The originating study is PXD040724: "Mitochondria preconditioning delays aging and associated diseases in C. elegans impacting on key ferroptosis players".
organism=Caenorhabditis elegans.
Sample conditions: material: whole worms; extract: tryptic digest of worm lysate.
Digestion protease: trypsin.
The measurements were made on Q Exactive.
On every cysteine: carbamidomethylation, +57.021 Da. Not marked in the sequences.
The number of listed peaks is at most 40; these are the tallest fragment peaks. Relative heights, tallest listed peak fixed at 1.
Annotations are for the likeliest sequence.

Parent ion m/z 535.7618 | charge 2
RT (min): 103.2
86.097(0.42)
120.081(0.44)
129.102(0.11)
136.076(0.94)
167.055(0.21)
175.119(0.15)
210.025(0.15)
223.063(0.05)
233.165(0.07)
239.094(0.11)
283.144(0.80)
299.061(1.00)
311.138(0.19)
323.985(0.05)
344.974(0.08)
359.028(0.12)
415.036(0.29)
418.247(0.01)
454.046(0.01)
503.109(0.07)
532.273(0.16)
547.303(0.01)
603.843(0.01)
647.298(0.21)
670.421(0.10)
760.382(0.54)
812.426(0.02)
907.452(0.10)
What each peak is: 175.12 y1; 532.27 y4; 647.30 y5; 760.38 y6; 907.45 y7; 311.14 b2; 283.14 a2; 86.10 L/I immonium; 120.08 F immonium; 136.08 Y immonium
Proposed peptides: {"YFLDDLER": "confident"}
Precursor mass error: +1.0 ppm | Matched intensity: 61% | Bond coverage: 5 of 7 | Protein match: Guanine nucleotide-binding protein G(o) subunit alpha (goa-1, P51875) | Organism: Caenorhabditis elegans | Measured neutral mass: 1069.509 Da